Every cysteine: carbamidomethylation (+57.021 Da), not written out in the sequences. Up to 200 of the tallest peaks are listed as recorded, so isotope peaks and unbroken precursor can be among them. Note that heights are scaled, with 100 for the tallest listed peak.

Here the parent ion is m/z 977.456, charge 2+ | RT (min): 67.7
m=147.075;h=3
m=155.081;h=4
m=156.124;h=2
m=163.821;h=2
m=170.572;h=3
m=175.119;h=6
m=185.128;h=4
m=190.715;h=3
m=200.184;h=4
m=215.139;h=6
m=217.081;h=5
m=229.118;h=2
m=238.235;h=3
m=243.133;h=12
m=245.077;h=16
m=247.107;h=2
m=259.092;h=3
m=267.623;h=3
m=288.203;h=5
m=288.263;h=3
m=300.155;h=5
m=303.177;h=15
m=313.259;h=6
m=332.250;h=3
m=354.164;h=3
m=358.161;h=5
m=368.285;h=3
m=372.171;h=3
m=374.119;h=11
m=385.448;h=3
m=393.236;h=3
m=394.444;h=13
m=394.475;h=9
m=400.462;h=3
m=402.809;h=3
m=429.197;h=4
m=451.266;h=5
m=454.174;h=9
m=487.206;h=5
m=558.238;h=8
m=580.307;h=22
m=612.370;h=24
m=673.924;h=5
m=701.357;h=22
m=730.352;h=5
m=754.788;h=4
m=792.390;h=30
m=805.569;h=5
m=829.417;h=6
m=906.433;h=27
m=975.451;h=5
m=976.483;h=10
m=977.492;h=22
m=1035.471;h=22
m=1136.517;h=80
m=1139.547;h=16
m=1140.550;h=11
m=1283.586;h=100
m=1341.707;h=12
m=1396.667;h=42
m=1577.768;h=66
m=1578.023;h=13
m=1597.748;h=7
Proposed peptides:
- ALDEELFTENPDEYIR, high
Modifications: none
Calculated mass: 1952.9004 Da
Explained intensity: 55%
Bonds covered: 13 of 15
From protein: Exportin-2 (A0A3Q0KLC3)
Location: 363-378
Protein's organism: Schistosoma mansoni
Neutral mass: 1952.897 Da
Annotated peaks: 175.119: y1 | 288.203: y2 | 451.266: y3 | 580.307: y4 | 792.390: y6 | 906.433: y7 | 1035.471: y8 | 1136.517: y9 | 1283.586: y10 | 1396.667: y11 | 185.128: b2 | 300.155: b3 | 429.197: b4 | 558.238: b5 | 215.139: internal EL-CO | 217.081: internal DE-CO | 229.118: internal LD | 243.133: internal EL | 245.077: internal DE | 259.092: internal EE | 358.161: internal LDE | 374.119: internal DEE | 487.206: internal LDEE

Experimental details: Origin (species): Schistosoma mansoni. Dissected worm fragments were sonicated, denatured with RapiGest, reduced, alkylated and trypsin-digested; 700 ng of peptides per run were separated over a 90 min gradient on a Q Exactive HF in positive mode with Top16 DDA. enzyme=trypsin. Instrument = Q Exactive HF.